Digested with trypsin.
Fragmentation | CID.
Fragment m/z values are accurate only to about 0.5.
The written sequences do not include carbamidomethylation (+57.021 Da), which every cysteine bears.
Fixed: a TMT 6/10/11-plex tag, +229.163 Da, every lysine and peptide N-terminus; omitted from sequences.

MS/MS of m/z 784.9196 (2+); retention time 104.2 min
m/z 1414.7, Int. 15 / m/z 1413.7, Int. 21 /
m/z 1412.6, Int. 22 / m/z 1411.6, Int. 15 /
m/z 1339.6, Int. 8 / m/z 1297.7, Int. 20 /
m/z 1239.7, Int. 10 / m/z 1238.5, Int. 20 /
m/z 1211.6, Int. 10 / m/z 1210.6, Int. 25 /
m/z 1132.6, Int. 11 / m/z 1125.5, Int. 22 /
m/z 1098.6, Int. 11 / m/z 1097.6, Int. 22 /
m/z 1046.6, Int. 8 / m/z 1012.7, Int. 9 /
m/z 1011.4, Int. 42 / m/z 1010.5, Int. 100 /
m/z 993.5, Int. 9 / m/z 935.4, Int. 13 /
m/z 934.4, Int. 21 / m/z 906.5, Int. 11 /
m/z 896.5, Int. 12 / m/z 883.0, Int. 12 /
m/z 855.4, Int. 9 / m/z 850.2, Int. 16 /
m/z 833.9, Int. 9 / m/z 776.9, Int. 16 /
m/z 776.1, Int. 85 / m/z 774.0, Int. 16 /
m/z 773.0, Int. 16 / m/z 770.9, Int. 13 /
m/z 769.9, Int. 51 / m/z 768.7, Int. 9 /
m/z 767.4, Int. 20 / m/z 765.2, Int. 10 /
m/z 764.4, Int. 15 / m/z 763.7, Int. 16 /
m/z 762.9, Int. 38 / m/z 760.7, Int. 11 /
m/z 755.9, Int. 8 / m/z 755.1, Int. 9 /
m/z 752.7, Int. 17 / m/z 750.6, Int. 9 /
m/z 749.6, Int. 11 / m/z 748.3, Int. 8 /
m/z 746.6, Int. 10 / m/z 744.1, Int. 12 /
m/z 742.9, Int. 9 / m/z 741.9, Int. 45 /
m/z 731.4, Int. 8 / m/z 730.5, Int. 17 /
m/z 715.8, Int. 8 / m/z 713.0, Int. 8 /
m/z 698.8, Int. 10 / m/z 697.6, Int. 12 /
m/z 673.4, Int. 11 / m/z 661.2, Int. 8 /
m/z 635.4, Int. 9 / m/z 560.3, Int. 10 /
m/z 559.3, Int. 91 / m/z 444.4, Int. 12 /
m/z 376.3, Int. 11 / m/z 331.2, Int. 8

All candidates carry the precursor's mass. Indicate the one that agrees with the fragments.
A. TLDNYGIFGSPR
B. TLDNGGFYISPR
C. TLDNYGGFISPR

Answer: B
Looking at matched b and y ions, we get 10 for A, 14 for B and 11 for C.

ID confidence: 0.99
Fragment ions: 331.2 (b1); 444.4 (b2); 559.3 (b3); 560.3 (b3+i); 635.4 (y5); 673.4 (b4); 730.5 (b5); 731.4 (b5+i); 764.4 (y6-18); 776.1 (prec-18^2); 896.5 (y8); 906.5 (a7); 934.4 (b7); 935.4 (b7+i); 993.5 (y9-17); 1010.5 (y9); 1011.4 (y9+i); 1097.6 (b8); 1098.6 (b8+i); 1125.5 (y10); 1210.6 (b9); 1211.6 (b9+i); 1238.5 (y11); 1239.7 (y11+i); 1297.7 (b10)